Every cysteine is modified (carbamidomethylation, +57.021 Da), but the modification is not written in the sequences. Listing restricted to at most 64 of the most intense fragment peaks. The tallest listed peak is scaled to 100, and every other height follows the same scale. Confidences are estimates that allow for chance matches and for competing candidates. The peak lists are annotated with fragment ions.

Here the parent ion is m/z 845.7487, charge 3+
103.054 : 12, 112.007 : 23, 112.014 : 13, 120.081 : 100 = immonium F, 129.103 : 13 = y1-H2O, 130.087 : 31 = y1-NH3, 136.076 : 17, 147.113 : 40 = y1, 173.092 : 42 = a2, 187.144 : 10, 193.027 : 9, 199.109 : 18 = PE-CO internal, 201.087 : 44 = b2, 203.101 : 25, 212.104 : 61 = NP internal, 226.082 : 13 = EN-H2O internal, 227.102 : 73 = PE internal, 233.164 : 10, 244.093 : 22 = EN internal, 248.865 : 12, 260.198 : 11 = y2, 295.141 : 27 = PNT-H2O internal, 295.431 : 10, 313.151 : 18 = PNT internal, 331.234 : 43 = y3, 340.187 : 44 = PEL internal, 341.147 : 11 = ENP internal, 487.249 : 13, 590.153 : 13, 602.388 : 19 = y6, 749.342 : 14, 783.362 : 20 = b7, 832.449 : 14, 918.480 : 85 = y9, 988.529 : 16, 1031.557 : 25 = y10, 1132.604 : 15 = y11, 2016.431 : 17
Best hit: AEENPELFFDPNTLSNDGTIALK, probability 90%
Calculated monoisotopic mass: 2534.2177 Da | Error: +2.6 ppm | Share of listed intensity explained: 77% | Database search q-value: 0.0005 | Source protein: prolyl oligopeptidase (TPE_0822, S5ZYW0) | Location: 102-124 | Residues whose order the peaks leave open: A1-E2, E3-L7, F8-N12, S15-D17, G18-I20

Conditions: Sample conditions: organism: Treponema pedis; material: cell pellet. Cleavage enzyme: trypsin. Instrument used: Q Exactive.